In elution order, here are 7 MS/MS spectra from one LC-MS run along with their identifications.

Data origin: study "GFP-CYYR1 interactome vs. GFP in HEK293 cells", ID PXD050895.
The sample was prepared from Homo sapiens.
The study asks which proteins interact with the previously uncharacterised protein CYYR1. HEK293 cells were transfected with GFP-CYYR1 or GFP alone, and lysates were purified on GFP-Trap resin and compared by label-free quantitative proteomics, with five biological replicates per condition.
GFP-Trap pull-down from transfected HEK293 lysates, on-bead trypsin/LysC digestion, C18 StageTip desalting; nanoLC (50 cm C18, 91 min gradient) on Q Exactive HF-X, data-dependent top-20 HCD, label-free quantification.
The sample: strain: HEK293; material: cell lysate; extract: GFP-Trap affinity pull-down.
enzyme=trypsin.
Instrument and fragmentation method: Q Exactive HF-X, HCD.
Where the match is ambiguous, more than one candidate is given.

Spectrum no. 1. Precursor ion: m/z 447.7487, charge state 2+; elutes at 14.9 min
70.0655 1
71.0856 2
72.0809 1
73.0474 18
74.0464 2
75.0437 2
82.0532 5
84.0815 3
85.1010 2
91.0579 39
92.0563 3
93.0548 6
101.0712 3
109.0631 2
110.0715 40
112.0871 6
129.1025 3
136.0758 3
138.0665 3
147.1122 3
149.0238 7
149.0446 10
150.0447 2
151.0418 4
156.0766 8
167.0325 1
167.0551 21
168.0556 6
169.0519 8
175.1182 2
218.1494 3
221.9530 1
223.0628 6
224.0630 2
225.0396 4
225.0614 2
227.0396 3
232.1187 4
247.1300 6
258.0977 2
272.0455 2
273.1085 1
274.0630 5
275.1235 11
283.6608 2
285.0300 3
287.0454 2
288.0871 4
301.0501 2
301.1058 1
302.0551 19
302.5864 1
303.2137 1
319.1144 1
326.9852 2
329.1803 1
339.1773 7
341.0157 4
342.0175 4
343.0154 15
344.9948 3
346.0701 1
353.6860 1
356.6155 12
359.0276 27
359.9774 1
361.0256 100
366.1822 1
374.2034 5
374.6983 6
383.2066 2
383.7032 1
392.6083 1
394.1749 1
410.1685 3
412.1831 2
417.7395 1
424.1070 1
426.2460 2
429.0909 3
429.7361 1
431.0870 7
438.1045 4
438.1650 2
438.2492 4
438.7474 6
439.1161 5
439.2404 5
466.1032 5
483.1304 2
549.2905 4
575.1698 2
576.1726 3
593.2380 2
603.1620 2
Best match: RGTPHQAK
Estimated confidence: highly likely
Could also be: none close
Error: -0.3 ppm
Explained peaks: 70.0655 -> Imm-P; 84.0815 -> Imm-K-NH3; 101.0712 -> Imm-Q; 110.0715 -> Imm-H; 112.0871 -> Imm-R-NH3; 129.1025 -> y1-H2O; 147.1122 -> y1; 218.1494 -> y2; 329.1803 -> y3-NH3; 339.1773 -> b6++; 366.1822 -> b7-NH3++; 374.6983 -> b7++; 438.7474 -> precursor-H2O++; 439.2404 -> precursor-NH3++; 549.2905 -> b5

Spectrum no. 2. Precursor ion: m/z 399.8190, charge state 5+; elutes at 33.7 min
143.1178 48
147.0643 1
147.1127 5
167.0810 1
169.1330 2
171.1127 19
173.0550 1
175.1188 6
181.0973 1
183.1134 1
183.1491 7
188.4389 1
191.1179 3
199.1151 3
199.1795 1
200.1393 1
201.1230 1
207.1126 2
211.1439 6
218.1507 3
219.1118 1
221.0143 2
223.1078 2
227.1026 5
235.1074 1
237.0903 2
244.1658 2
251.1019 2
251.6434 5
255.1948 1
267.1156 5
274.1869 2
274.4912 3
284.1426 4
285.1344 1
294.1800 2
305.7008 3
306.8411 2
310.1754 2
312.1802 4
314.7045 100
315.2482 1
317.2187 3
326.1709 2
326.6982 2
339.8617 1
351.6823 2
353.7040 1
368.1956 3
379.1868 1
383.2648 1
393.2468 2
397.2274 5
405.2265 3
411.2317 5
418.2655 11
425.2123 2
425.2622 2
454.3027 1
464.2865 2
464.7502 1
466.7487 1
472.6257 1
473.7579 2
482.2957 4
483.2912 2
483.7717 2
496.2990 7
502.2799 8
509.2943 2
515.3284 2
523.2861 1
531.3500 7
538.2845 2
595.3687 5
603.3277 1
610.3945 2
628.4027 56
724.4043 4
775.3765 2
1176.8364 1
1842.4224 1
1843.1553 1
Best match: AFKDTGKTPVEPEVAIHR
Estimated confidence: highly likely
Could also be: none close
Error: +0.0 ppm
Explained peaks: 175.1188 -> y1; 191.1179 -> a2; 219.1118 -> b2; 223.1078 -> b4-NH3++; 274.4912 -> y7+++; 312.1802 -> y2; 353.7040 -> y6-H2O++; 411.2317 -> y7++; 425.2622 -> y3; 464.7502 -> b9-H2O++; 466.7487 -> y8-H2O++; 473.7579 -> b9++; 496.2990 -> y4; 523.2861 -> b10++; 595.3687 -> y5; 724.4043 -> y6

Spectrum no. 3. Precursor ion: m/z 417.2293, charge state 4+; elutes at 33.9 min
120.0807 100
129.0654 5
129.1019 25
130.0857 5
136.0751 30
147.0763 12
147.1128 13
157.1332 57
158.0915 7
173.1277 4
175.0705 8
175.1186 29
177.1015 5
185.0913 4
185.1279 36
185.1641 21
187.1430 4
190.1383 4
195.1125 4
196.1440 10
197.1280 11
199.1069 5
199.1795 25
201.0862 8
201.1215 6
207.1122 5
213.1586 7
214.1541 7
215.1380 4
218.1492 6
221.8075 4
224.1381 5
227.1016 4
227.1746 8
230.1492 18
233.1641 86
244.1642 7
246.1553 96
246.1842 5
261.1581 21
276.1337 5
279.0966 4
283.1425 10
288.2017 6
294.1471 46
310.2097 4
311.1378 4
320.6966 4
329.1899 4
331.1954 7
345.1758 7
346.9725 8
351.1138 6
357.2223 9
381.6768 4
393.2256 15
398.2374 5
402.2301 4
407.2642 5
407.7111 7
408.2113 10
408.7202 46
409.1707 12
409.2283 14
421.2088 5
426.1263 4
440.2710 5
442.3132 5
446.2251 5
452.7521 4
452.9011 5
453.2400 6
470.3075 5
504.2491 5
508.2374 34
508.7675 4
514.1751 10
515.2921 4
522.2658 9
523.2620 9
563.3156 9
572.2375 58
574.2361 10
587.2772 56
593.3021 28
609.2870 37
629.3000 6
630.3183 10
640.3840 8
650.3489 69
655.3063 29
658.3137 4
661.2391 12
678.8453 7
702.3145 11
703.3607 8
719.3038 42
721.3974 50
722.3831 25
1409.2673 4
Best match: LVPPPEETYSLHRK
Estimated confidence: highly likely
Could also be: none close
Error: -0.3 ppm
Explained peaks: 129.1019 -> y1-H2O; 130.0857 -> y1-NH3; 136.0751 -> Imm-Y; 147.1128 -> y1; 185.1641 -> a2; 213.1586 -> b2; 310.2097 -> b3; 320.6966 -> y5++; 393.2256 -> y6-H2O++; 402.2301 -> y6++; 407.2642 -> b4; 440.2710 -> y3; 452.7521 -> y7++; 452.9011 -> y11+++; 453.2400 -> y11+++ M+1; 630.3183 -> y10++; 640.3840 -> y5; 678.8453 -> y11++

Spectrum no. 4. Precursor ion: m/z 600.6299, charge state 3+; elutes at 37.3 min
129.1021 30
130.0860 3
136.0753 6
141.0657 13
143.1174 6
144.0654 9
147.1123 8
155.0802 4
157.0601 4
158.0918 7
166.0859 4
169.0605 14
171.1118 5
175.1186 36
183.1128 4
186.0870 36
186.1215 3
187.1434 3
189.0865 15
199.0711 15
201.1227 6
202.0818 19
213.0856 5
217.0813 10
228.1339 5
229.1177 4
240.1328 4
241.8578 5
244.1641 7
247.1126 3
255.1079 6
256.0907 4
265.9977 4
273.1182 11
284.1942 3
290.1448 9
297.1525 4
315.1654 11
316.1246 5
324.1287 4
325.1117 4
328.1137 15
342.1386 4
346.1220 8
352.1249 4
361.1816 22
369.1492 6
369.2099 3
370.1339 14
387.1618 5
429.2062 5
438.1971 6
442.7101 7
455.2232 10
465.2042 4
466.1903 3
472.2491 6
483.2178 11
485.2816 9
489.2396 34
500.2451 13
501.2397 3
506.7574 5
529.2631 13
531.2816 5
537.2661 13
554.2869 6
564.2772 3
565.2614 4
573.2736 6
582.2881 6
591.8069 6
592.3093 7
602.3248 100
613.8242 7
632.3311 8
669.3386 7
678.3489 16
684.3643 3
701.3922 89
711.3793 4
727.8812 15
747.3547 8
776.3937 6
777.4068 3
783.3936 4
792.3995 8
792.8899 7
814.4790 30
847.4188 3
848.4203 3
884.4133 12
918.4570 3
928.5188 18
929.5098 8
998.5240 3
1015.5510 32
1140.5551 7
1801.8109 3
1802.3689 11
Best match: DTEVETLKHDTAAVDR
Estimated confidence: almost certain
Could also be: none close
Error: -1.0 ppm
Explained peaks: 158.0918 -> y1-NH3; 175.1186 -> y1; 189.0865 -> a2; 199.0711 -> b2-H2O; 217.0813 -> b2; 273.1182 -> y2-NH3; 290.1448 -> y2; 328.1137 -> b3-H2O; 346.1220 -> b3; 442.7101 -> y8++; 506.7574 -> y9++; 531.2816 -> y5; 554.2869 -> y10-H2O++; 613.8242 -> y11++; 632.3311 -> y6; 669.3386 -> y12-H2O++; 678.3489 -> y12++; 727.8812 -> y13++; 747.3547 -> y7; 783.3936 -> y14-H2O++; 792.3995 -> y14++; 884.4133 -> y8
Likely co-fragmented peptide: ANSNLVLQADR (2+, m/z 600.82): 186.0870 -> b2; 361.1816 -> y3; 387.1618 -> b4; 489.2396 -> y4; 500.2451 -> b5; 602.3248 -> y5; 701.3922 -> y6; 928.5188 -> y8; 1015.5510 -> y9

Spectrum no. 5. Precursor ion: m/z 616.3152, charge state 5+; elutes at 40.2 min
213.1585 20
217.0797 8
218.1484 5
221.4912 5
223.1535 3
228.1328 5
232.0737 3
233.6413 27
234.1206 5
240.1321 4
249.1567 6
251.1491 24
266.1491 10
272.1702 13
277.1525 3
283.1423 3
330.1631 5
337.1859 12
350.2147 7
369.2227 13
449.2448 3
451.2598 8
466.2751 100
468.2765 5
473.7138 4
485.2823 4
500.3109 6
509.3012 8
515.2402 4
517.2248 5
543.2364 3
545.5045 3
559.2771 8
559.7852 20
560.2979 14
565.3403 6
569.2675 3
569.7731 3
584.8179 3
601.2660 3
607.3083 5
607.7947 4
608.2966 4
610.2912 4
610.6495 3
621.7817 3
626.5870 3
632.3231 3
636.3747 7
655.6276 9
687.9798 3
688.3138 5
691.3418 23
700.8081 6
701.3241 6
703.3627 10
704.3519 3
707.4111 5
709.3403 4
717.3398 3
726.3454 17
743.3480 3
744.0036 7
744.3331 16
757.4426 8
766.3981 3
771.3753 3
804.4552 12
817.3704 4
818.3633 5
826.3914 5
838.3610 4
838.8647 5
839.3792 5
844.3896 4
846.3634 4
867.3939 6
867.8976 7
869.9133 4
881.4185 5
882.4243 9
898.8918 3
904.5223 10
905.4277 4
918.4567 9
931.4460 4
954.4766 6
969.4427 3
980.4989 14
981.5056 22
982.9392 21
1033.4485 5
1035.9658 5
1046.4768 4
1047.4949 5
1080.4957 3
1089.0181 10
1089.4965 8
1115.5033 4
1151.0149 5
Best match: LVCQGSEGALGHGVGPHQHSGPAPPAAVPPPR
Estimated confidence: highly likely
Could also be: none close
Error: -0.6 ppm
Explained peaks: 213.1585 -> b2; 233.6413 -> y4++; 240.1321 -> int(PAA); 266.1491 -> int(PAP); 272.1702 -> y2; 337.1859 -> int(APPA); 369.2227 -> y3; 449.2448 -> y4-NH3; 451.2598 -> y9++; 466.2751 -> y4; 565.3403 -> y5; 636.3747 -> y6; 707.4111 -> y7; 726.3454 -> b23+++; 1080.4957 -> b23-NH3++; 1089.0181 -> b23++

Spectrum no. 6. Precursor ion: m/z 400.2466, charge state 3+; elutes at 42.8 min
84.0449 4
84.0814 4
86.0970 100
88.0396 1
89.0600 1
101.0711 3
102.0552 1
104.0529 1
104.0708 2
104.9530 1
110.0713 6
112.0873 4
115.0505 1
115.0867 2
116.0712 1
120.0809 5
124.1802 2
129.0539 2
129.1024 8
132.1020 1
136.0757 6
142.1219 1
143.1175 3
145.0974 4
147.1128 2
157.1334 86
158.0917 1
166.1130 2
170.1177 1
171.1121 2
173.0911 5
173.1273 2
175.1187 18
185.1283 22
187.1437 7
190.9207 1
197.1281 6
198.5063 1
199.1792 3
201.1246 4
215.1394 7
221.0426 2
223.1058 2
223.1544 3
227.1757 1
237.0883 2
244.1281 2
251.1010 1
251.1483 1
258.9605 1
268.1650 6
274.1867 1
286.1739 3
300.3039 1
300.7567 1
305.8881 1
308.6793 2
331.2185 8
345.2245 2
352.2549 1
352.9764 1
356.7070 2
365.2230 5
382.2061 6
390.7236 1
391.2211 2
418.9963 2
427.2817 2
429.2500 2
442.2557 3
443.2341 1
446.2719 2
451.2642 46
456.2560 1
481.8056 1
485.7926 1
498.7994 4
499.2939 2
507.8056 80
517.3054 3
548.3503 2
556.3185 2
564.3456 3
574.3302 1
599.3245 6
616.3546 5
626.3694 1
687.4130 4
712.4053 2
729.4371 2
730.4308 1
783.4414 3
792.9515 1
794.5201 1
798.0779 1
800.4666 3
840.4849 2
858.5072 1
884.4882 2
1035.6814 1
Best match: AIITALGVERR
Estimated confidence: almost certain
Could also be: none close
Error: -1.2 ppm
Explained peaks: 84.0449 -> Imm-E-H2O; 86.0970 -> Imm-L/I; 102.0552 -> Imm-E; 112.0873 -> Imm-R-NH3; 143.1175 -> int(LG-CO); 145.0974 -> int(TA-CO); 157.1334 -> a2; 158.0917 -> y1-NH3; 166.1130 -> y2++; 171.1121 -> int(LG); 173.0911 -> int(TA); 175.1187 -> y1; 185.1283 -> b2; 187.1437 -> int(IT-CO); 197.1281 -> int(IT-H2O); 199.1792 -> int(II-CO); 215.1394 -> int(IT); 227.1757 -> int(II); 268.1650 -> int(ITA-H2O); 286.1739 -> int(ITA); 308.6793 -> y5++; 331.2185 -> y2; 356.7070 -> y6-NH3++; 365.2230 -> y6++; 442.2557 -> y3-H2O; 443.2341 -> y3-NH3; 451.2642 -> y8++; 498.7994 -> y9-H2O++; 499.2939 -> y9-NH3++; 507.8056 -> y9++; 564.3456 -> y10++; 599.3245 -> y5-NH3; 616.3546 -> y5; 712.4053 -> y6-NH3; 729.4371 -> y6; 783.4414 -> y7-NH3; 800.4666 -> y7; 884.4882 -> y8-NH3

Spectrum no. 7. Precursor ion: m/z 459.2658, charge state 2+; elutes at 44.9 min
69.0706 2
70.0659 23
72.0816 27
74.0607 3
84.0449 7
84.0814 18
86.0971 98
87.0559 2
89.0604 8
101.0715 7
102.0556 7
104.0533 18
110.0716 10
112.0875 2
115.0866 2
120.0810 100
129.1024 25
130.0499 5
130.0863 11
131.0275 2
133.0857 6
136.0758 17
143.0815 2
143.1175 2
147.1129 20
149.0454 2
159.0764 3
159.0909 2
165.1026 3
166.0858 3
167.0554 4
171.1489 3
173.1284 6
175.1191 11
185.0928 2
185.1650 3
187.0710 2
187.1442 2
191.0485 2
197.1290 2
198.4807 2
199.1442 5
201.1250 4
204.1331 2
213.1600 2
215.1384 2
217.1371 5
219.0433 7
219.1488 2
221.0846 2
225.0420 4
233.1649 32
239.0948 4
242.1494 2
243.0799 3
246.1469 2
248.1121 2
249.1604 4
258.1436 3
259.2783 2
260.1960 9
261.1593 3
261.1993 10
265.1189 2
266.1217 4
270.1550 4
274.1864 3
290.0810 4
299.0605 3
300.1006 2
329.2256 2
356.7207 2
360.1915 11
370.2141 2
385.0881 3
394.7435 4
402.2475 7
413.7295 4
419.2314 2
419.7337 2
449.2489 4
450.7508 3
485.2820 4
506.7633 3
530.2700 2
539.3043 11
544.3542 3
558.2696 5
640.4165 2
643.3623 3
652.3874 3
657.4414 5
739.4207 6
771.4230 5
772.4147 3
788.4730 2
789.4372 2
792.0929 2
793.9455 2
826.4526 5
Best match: [+42.0106]-SMLRLQK
Estimated confidence: almost certain
Could also be: none close
Error: +0.7 ppm
Explained peaks: 84.0449 -> Imm-Q-NH3; 84.0814 -> Imm-K-NH3; 86.0971 -> Imm-L/I; 101.0715 -> Imm-Q; 102.0556 -> a1; 104.0533 -> Imm-M; 112.0875 -> Imm-R-NH3; 129.1024 -> y1-H2O; 130.0499 -> b1; 130.0863 -> y1-NH3; 147.1129 -> y1; 243.0799 -> b2-H2O; 258.1436 -> y2-NH3; 329.2256 -> y5++; 394.7435 -> y6++; 450.7508 -> precursor-NH3++; 530.2700 -> b4; 544.3542 -> y4; 640.4165 -> y5-NH3; 643.3623 -> b5; 657.4414 -> y5; 771.4230 -> b6; 788.4730 -> y6
Likely co-fragmented peptide: FICDASSLHQVR (3+, m/z 459.23): 175.1191 -> y1; 261.1593 -> b2; 274.1864 -> y2; 402.2475 -> y3; 539.3043 -> y4; 652.3874 -> y5; 739.4207 -> y6; 826.4526 -> y7